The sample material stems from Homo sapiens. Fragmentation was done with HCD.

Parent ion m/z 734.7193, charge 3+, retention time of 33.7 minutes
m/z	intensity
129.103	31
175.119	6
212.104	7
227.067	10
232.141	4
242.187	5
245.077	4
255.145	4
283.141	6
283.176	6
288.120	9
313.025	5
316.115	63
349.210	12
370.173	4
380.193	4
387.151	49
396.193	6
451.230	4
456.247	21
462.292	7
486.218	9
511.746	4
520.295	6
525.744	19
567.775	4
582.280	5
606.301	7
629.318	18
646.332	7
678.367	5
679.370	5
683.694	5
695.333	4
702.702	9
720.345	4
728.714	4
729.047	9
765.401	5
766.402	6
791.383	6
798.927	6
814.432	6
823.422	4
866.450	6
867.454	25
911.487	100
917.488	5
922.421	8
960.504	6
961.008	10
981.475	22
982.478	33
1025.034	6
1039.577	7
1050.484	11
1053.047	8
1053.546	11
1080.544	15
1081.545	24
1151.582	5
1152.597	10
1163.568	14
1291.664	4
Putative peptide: PGGASVHNAMQLKPGKPNGWR [0.99]
Precursor error: +3.8 ppm; Explained intensity: 49%; Cleavages seen: 15 of 20; Protein: ADP-ribosylhydrolase ARH1 (ADPRH, P54922); Location: 99-119; Neutral mass: 2201.136 Da; Residues whose order the peaks leave open: G15-K16, P17-W20
Peak annotations:
129.103	31	unknown
175.119	6	y1
212.104	7	b3
227.067	10	unknown
232.141	4	unknown
242.187	5	internal-LK
245.077	4	unknown
255.145	4	a4
283.141	6	b4
283.176	6	internal-KPG
288.120	9	unknown
313.025	5	unknown
316.115	63	unknown
349.210	12	unknown
370.173	4	b5
380.193	4	unknown
387.151	49	unknown
396.193	6	b9²⁺
451.230	4	b6-H2O
456.247	21	y8²⁺
462.292	7	unknown
486.218	9	unknown
511.746	4	unknown
520.295	6	y9²⁺
525.744	19	b11²⁺
567.775	4	unknown
582.280	5	unknown
606.301	7	b7
629.318	18	y5
646.332	7	b13²⁺
678.367	5	unknown
679.370	5	unknown
683.694	5	unknown
695.333	4	unknown
702.702	9	unknown
720.345	4	b8
728.714	4	p-H2O³⁺
729.047	9	p-NH3³⁺
765.401	5	unknown
766.402	6	unknown
791.383	6	b9
798.927	6	y14²⁺
814.432	6	y7
823.422	4	unknown
866.450	6	unknown
867.454	25	y15²⁺
911.487	100	y8
917.488	5	unknown
922.421	8	b10
960.504	6	y17²⁺
961.008	10	y17²⁺ M+1
981.475	22	unknown
982.478	33	unknown
1025.034	6	unknown
1039.577	7	y9
1050.484	11	b11
1053.047	8	y20²⁺
1053.546	11	y20²⁺ M+1
1080.544	15	unknown
1081.545	24	unknown
1151.582	5	unknown
1152.597	10	unknown
1163.568	14	b12
1291.664	4	b13